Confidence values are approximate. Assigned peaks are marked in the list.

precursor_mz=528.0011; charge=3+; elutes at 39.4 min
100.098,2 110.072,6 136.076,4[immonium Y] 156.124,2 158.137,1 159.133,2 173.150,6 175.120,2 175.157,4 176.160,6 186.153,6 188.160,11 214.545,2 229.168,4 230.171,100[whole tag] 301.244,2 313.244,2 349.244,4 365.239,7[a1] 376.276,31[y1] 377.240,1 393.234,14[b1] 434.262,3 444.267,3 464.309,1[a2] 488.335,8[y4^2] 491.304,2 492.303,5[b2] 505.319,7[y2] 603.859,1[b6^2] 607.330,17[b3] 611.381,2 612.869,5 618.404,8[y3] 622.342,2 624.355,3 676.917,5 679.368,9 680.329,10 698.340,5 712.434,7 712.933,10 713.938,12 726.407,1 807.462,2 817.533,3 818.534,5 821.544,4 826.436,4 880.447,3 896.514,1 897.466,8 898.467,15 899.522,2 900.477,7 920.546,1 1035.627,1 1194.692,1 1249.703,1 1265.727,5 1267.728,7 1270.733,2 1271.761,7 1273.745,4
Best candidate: (tmt)-YVDK(tmt)LEK(tmt) - very strong
Molecular formula: C65[13C]12H127N12[15N]3O19; Calculated mass: 1580.9746 Da; Precursor error: +4.3 ppm; Matched intensity: 47%; Backbone bonds with an ion: 6 of 6; Protein: Ubiquitin carboxyl-terminal hydrolase 5 (Usp5, P56399); Protein positions: 354-360; Precursor neutral mass: 1580.981 Da; Order not shown by the fragments: none

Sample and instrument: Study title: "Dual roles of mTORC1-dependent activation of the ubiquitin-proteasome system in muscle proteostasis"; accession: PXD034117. This sample is of Mus musculus origin. Conditions of this sample: material: skeletal muscle. Enzymatic digestion was performed using trypsin. Mass spectrometer: Q Exactive HF.